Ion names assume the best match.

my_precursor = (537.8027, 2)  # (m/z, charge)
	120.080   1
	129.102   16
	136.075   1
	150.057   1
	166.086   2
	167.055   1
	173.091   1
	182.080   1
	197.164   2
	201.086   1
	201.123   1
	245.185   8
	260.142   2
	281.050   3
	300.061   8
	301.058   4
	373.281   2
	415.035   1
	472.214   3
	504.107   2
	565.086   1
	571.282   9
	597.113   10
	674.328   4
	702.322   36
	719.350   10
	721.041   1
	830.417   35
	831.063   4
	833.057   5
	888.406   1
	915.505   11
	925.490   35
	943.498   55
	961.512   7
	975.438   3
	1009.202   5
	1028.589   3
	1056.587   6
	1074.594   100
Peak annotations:
245.185,y2
260.142,int. MK
373.281,y3
472.214,b4
571.282,b5
674.328,a6
702.322,b6
830.417,b7
915.505,a8
925.490,b8-H2O
943.498,b8
1074.594,parent
Putative peptide: REGEVMKLL
Match probability: 99%
PTMs: none; Calculated mass: 1073.5903 Da; Precursor mass error: +0.5 ppm; Explained intensity: 74%; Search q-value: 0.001; Protein match: Mitochondrial disaggregase (CLPB, Q9H078); Protein positions: 307-315; Taxon: Homo sapiens; Order not fixed by the main ion series: R1-E4

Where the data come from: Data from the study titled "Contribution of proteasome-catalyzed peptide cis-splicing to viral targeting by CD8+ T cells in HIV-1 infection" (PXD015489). The biological source of the sample is Homo sapiens. Conditions of this sample: strain: C8166; material: T cell line cells; treatment: HIV-1 IIIB infection; extract: HLA class I-bound peptides (W6/32 immunoprecipitation). No protease was used to prepare these peptides. Which instrument? Orbitrap Fusion Lumos.